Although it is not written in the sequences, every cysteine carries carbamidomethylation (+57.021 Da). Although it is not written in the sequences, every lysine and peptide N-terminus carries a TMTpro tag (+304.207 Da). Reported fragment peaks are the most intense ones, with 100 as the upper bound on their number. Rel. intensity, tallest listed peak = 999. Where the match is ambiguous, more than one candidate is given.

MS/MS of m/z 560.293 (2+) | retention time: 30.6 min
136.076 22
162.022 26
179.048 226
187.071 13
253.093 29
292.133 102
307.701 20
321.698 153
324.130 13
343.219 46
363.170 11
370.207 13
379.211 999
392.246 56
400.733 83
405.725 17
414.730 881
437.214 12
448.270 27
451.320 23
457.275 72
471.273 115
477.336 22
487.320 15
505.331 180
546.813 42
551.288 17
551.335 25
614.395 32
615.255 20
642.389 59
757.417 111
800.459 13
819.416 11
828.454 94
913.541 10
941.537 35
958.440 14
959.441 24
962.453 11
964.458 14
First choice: SLHDALC (fair, 75%); else SIHDALC (speculative, 25%)
These differ only by I and L, which have the same mass.
Explained peaks, taking the likeliest candidate: y1 (179.048); y2 (292.133); y3 (363.170); y5 (615.255); b1 (392.246); b2 (505.331); b3 (642.389); b4 (757.417); b4²⁺ (379.211); b5 (828.454); b5²⁺ (414.730); b6 (941.537); b6²⁺ (471.273); b2-H2O (487.320); b4-H2O²⁺ (370.207); b5-H2O²⁺ (405.725); a2 (477.336); a3 (614.395); a5 (800.459); a6 (913.541); p-H2O²⁺ (551.288); internal-DA (187.071); internal-HD (253.093); internal-HDA (324.130); internal-LHDA (437.214)

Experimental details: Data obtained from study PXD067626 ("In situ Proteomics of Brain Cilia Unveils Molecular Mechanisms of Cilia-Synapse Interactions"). Sample: Mus musculus. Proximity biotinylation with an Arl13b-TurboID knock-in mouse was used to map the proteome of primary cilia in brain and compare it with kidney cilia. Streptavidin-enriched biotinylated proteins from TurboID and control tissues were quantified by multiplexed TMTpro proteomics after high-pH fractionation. Conditions of this sample: extract: streptavidin-enriched biotinylated proteins; fraction: fraction 4. The digesting enzyme was trypsin. Precursor fragmentation: HCD.